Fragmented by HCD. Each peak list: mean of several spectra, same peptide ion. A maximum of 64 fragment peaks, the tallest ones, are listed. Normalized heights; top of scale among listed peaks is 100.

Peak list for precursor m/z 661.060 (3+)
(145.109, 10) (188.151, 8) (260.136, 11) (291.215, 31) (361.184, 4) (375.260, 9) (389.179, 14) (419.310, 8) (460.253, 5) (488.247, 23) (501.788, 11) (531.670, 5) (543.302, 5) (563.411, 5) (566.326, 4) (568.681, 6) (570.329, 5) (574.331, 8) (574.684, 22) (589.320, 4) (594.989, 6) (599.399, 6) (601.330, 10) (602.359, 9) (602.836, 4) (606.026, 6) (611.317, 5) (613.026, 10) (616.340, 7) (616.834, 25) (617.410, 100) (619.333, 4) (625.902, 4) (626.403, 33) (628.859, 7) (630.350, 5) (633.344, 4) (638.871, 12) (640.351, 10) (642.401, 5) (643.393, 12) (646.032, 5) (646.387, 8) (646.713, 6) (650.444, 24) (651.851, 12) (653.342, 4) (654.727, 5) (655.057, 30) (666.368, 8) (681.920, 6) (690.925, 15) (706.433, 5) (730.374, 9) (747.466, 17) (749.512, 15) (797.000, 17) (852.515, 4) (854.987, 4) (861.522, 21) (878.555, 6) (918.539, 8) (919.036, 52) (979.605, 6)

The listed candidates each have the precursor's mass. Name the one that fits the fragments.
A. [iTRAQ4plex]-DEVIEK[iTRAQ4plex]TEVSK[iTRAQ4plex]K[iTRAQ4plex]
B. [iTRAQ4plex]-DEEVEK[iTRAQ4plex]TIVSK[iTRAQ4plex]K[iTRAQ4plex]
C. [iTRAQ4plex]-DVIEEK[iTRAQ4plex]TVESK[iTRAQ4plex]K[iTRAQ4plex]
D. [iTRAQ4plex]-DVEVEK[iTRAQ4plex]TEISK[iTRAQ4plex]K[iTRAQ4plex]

A, namely [iTRAQ4plex]-DEVIEK[iTRAQ4plex]TEVSK[iTRAQ4plex]K[iTRAQ4plex]. Matched b and y ion counts: 20 for A, 11 for B, 13 for C and 8 for D.

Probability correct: 99%
Fragment assignments: 291.215 = y1 | 563.411 = y2 | 650.444 = y3 | 749.512 = y4 | 375.260 = y4^2 | 878.555 = y5 | 979.605 = y6 | 626.403 = y7^2 | 690.925 = y8^2 | 747.466 = y9^2 | 797.000 = y10^2 | 531.670 = y10^3 | 861.522 = y11^2 | 574.684 = y11^3 | 260.136 = b1 | 389.179 = b2 | 488.247 = b3 | 601.330 = b4 | 730.374 = b5 | 501.788 = b6^2 | 616.834 = b8^2 | 666.368 = b9^2 | 681.920 = y8-18^2 | 852.515 = y11-18^2 | 543.302 = b7-18^2 | 361.184 = a2 | 460.253 = a3 | 655.057 = parent-18^3 | 602.359 = int(K[iTRAQ4plex]TEV) | 145.109 = whole tag